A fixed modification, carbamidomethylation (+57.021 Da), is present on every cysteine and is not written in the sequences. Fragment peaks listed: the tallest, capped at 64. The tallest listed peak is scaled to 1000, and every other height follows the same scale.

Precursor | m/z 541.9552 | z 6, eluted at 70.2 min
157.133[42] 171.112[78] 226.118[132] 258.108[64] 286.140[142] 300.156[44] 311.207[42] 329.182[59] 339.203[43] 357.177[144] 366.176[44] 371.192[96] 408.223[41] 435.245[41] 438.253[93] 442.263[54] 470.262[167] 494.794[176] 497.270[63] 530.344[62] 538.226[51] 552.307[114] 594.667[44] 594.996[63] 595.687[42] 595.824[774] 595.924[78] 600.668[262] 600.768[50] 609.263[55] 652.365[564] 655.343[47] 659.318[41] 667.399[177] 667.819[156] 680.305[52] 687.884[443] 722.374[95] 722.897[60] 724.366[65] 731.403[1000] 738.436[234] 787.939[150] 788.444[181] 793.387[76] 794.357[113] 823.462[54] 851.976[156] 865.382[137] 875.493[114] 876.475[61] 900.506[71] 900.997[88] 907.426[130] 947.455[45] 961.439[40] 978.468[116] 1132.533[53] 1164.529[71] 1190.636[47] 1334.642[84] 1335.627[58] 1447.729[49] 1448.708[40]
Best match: VADALANAAGHLDDLPGALSALSDLHAHK(+114.04)LR, 99%
Mods: a diglycine remnant of ubiquitin on K29 | Elemental formula: C140H228N44O45 | Calculated mass: 3245.6905 Da | Precursor mass error: -0.9 ppm | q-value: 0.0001 | Neutral mass: 3245.688 Da
Assignments: {"b2": 171.11, "int PGA": 226.12, "int ADA": 258.11, "b3": 286.14, "int DAL": 300.16, "a4": 329.18, "int LPGA": 339.20, "b4": 357.18, "int HLD": 366.18, "int ADAL": 371.19, "y10+++": 435.25, "y6++": 438.25, "a5": 442.26, "b5": 470.26, "y7++": 494.79, "int PGALSA": 497.27, "y3": 530.34, "y8++": 552.31, "y9++": 595.82, "y16+++": 600.67, "y10++": 652.37, "b7": 655.34, "b14-NH3++": 659.32, "y4": 667.40, "b14++": 667.82, "y11++": 687.88, "y12-NH3++": 722.90, "b15++": 724.37, "y12++": 731.40, "y5": 738.44, "y13++": 787.94, "y13++ isotope": 788.44, "y14++": 823.46, "y15++": 851.98, "y6": 875.49, "y16++": 900.51, "y9": 1190.64, "b14": 1334.64, "b15": 1447.73}

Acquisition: The sample was prepared from Mus musculus. Sample details: material: tibialis anterior muscle (pooled); extract: diGly (K-ε-GG) ubiquitin remnant peptide enrichment. The peptides result from digestion with trypsin. Instrument: Orbitrap Fusion Lumos; fragmentation: HCD.